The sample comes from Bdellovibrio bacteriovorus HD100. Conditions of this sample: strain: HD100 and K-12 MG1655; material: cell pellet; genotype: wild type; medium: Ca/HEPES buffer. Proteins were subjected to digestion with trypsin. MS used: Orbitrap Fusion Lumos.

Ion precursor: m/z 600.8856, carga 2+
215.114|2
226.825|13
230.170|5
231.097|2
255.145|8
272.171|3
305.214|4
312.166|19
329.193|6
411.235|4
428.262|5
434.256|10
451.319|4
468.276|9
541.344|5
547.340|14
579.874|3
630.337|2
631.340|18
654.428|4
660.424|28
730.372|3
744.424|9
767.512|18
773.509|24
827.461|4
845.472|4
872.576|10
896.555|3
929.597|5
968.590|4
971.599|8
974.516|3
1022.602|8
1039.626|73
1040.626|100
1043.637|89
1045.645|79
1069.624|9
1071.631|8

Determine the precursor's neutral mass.
Result 1199.757 Da; calc: (m/z − 1.00728) × 2.

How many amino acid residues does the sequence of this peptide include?
8 residues in total.

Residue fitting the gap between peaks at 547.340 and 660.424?
The residue mass of leucine or isoleucine (L/I) is 113.084, which matches the gap of 113.084.

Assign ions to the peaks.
[(272.171, "y2+"), (329.193, "y3+"), (428.262, "y4+"), (541.344, "y5+"), (654.428, "y6+"), (767.512, "y7+"), (434.256, "b1+"), (547.340, "b2+"), (660.424, "b3+"), (773.509, "b4+"), (872.576, "b5+"), (929.597, "b6+"), (255.145, "y2-NH3+"), (312.166, "y3-NH3+"), (411.235, "y4-NH3+"), (305.214, "whole tag")]

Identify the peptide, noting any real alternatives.
(+304.21)-ELILVGPR
Chance of being right: 0.99

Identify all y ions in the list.
y2, y3, y4, y5, y6 and y7.